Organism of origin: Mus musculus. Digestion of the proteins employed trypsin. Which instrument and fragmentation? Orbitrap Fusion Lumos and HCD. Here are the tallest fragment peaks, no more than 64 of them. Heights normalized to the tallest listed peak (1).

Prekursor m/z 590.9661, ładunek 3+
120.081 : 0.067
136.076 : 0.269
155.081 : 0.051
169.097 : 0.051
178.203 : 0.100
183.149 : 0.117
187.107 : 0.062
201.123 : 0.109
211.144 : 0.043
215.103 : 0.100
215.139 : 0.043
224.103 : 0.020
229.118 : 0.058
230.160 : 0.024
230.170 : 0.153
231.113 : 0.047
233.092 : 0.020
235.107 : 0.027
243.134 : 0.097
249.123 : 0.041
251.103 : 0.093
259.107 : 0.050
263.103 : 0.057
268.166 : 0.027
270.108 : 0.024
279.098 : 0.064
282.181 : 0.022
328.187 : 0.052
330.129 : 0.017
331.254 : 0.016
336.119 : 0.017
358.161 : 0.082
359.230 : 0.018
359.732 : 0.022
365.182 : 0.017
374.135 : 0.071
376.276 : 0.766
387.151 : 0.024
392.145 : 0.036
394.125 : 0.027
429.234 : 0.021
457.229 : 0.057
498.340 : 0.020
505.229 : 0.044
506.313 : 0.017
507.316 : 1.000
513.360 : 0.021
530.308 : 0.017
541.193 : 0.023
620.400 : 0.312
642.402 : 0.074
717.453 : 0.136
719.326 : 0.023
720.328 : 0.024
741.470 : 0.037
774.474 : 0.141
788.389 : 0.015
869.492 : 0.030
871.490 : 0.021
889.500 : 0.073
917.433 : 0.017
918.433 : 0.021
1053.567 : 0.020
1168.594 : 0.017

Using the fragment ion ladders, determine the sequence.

Precursor at m/z 590.9661 and 3+, hence neutral mass 1769.876 Da.

From a start of water plus a proton (19.018), the y ions read from the C-terminal end:
y1 376.276: +357.258 = K(+229.16)
y2 507.316: +131.040 = M
y3 620.400: +113.084 = L/I
y4 717.453: +97.053 = P
y5 774.474: +57.021 = G
y6 889.500: +115.026 = D
Interval from the last y ion to the full peptide (MH+): 881.38 = a gap, left open

b ions read from the N-terminal end; the starting point is a proton (1.007):
b2 215.103: +214.096 = a gap consistent with D + V
b3 328.187: +113.084 = L/I
b4 457.229: +129.042 = E
b6 719.326: +262.097 = a gap consistent with D + F, or M + M

Across the two ladders, b 719.326 to the complement of y 889.500: 163.07 = Y

Partial sequence: [gap 214.096]LE[gap 262.097]YDGPLMK[TMT6plex]. Read L as L or I.

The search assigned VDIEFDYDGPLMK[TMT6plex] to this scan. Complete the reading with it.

VD weighs 214.095, for the gap of 214.096.
FD weighs 262.095, for the gap of 262.097.
The whole peptide comes to 1769.875 Da, against 1769.876 measured.

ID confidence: very high
Identified fragments: 376.276 [y1], 507.316 [y2], 620.400 [y3], 717.453 [y4], 359.230 [y4 2+], 774.474 [y5], 889.500 [y6], 215.103 [b2], 328.187 [b3], 457.229 [b4], 719.326 [b6], 871.490 [y6-H2O], 187.107 [a2], 429.234 [a4], 155.081 [GP internal], 183.149 [PL-CO internal], 201.123 [DI-CO internal], 211.144 [PL internal], 215.139 [IE-CO internal], 229.118 [DI internal], 235.107 [FD-CO internal], 243.134 [IE internal], 251.103 [DY-CO internal], 263.103 [FD internal], 268.166 [GPL internal], 270.108 [DGP internal], 279.098 [DY internal], 336.119 [YDG internal], 358.161 [DIE internal], 374.135 [EFD-H2O internal], 392.145 [EFD internal], 394.125 [DYD internal], 505.229 [DIEF internal], 541.193 [FDYD internal], 120.081 [immonium F], 136.076 [immonium Y], 230.170 [intact tag]